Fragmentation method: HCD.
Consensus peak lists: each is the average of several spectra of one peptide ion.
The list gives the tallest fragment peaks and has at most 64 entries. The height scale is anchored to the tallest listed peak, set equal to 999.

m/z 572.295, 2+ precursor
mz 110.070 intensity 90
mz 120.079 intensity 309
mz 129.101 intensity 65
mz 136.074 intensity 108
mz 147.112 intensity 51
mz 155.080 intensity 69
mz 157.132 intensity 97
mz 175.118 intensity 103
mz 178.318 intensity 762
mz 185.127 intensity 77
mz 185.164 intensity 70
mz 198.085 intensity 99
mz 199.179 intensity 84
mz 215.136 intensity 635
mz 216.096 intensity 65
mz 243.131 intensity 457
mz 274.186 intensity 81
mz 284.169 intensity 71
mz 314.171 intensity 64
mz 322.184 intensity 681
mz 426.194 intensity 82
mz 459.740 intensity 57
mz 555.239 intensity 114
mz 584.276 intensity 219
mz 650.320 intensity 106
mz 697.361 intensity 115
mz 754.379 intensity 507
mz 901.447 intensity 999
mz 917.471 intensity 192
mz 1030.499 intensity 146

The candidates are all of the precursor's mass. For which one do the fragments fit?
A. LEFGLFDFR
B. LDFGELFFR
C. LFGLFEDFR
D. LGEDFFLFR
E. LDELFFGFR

Option: A; peptide: LEFGLFDFR. b and y ions matched to peaks: 7 for A, 3 for B, 3 for C, 3 for D and 3 for E.

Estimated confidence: 0.99
Fragment annotation: {"imm(F)": 120.079, "y1+": 175.118, "a2+": 215.136, "b2+": 243.131, "y2+": 322.184, "y4+": 584.276, "y5+": 697.361, "y6+": 754.379, "y7+": 901.447}